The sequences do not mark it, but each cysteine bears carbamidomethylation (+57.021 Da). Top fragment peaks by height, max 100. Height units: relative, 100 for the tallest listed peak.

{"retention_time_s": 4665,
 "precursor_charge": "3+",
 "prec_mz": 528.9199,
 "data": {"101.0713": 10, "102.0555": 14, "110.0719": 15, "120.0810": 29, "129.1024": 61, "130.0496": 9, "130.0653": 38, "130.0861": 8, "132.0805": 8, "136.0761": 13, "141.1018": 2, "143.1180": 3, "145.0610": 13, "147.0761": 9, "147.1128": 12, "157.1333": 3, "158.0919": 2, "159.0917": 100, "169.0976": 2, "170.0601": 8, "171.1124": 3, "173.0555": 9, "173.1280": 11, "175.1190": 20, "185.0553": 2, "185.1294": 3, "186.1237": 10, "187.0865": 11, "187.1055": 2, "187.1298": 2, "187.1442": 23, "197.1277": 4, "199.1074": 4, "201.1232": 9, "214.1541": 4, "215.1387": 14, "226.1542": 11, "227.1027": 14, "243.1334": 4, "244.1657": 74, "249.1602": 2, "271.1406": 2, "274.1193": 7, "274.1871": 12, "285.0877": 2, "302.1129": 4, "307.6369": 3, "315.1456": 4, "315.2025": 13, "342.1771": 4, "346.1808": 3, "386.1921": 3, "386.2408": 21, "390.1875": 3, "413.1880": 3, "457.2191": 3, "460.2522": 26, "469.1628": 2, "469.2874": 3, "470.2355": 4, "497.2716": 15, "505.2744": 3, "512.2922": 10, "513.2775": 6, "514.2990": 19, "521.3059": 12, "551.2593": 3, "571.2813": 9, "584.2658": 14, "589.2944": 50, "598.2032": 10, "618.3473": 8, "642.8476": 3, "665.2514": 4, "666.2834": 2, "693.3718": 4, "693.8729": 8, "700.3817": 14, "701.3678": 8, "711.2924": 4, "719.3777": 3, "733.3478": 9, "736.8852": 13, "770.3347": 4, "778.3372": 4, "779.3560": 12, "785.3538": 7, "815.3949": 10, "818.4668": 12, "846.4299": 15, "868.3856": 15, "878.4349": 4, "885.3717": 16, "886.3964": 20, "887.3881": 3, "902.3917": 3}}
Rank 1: DGGKPEWDWQAAPK
ID confidence: 99%
PTMs: none; Elemental formula: C72H101N19O22; Calculated mass: 1583.7369 Da; Intensity explained: 42%; Bond coverage: 9 of 13; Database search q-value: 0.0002; Measured neutral mass: 1583.738 Da; Order not fixed by the main ion series: D1-G2, G3-E6
Fragment matches: {"Imm-Q": 101.07, "Imm-E": 102.06, "y1-H2O": 129.10, "y1-NH3": 130.09, "a2": 145.06, "y1": 147.11, "Imm-W": 159.09, "b2": 173.06, "y2-H2O": 226.15, "y2": 244.17, "int. QAA": 271.14, "y3": 315.20, "y6-NH3++": 342.18, "y4": 386.24, "int. WQAA": 457.22, "y5-NH3": 497.27, "y5": 514.30, "b6": 584.27, "y6": 700.38, "y7": 815.39, "b8": 885.37}

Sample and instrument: The peptides come from proteins digested with trypsin. Spectra were recorded on Q Exactive HF using HCD fragmentation.